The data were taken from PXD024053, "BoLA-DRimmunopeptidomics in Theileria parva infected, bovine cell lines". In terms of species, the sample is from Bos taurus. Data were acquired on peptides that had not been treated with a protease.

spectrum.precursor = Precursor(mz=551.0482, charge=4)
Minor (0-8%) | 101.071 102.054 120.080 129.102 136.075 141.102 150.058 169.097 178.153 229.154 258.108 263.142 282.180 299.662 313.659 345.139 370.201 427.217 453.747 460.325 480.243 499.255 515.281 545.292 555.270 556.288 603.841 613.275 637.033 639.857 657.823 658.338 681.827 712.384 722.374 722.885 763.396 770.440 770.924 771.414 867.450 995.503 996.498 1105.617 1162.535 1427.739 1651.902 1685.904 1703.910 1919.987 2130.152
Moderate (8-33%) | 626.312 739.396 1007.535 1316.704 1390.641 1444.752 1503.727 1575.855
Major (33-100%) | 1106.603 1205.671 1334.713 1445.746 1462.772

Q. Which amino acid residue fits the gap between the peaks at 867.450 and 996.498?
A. The match is glutamate (E): gap 129.048, residue mass 129.043.

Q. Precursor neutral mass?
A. The calculation (m/z − 1.00728) × 4 returns 2200.164 Da.

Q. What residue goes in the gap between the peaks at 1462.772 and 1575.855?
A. Difference 113.083, in line with leucine or isoleucine (L/I) (residue mass 113.084).

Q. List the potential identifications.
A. APISEQIQEVVTFREKNRG [confident, 99%]

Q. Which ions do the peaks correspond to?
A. 453.747 is y(7)^2, 1007.535 is y(8), 1106.603 is y(9), 1205.671 is y(10), 1334.713 is y(11), 1462.772 is y(12), 1575.855 is y(13), 1703.910 is y(14), 1919.987 is y(16), 169.097 is b(2), 282.180 is b(3), 626.312 is b(6), 739.396 is b(7), 867.450 is b(8), 996.498 is b(9), 545.292 is y(9)-17^2, 1316.704 is y(11)-18, 1444.752 is y(12)-18, 1445.746 is y(12)-17, 722.885 is y(12)-18^2, 1685.904 is y(14)-18, 480.243 is b(5)-18, 722.374 is b(7)-17, 141.102 is a(2), 258.108 is int EQ, 345.139 is int SEQ, 427.217 is int PISE, 101.071 is immonium Q, 102.054 is immonium E, 120.080 is immonium F

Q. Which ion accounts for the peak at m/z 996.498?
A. You are looking at b(9) at m/z 996.498, which corresponds to the first 9 residues (APISEQIQE), charge 1+.

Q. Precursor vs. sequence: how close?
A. Computed m/z 551.0473, giving +1.7 ppm error.